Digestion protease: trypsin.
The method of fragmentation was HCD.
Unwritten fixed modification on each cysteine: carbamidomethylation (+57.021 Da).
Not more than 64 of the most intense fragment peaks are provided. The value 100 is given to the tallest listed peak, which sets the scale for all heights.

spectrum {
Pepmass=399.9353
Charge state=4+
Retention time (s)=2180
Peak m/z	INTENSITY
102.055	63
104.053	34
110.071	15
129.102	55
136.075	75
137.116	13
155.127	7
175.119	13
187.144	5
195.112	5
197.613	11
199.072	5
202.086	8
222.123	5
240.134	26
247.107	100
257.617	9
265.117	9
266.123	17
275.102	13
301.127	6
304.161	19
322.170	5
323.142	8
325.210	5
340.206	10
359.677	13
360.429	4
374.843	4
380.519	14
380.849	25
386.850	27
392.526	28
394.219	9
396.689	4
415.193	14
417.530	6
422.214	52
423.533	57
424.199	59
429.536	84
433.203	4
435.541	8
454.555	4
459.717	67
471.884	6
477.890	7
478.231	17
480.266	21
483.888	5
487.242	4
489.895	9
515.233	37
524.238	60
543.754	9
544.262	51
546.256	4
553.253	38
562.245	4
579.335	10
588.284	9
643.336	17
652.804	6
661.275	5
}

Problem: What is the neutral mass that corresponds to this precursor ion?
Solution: 1595.712 Da, where the mass equals 4 times (m/z − 1.00728).

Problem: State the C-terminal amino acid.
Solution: That is arginine (R).

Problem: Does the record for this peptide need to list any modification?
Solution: The answer is no.

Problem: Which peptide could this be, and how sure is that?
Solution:
  EYEKEAEREEER (firm)

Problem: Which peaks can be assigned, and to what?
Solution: y1+ at 175.119, y2+ at 304.161, y3+ at 433.203, y4+ at 562.245, y5++ at 359.677, y6++ at 424.199, y7++ at 459.717, y8++ at 524.238, y9++ at 588.284, y9+++ at 392.526, y10++ at 652.804, y10+++ at 435.541, y11+++ at 489.895, y3-H2O+ at 415.193, y8-H2O++ at 515.233, b2-H2O+ at 275.102, b5-H2O+ at 661.275, a1+ at 102.055, a2+ at 265.117, Imm-Y at 136.075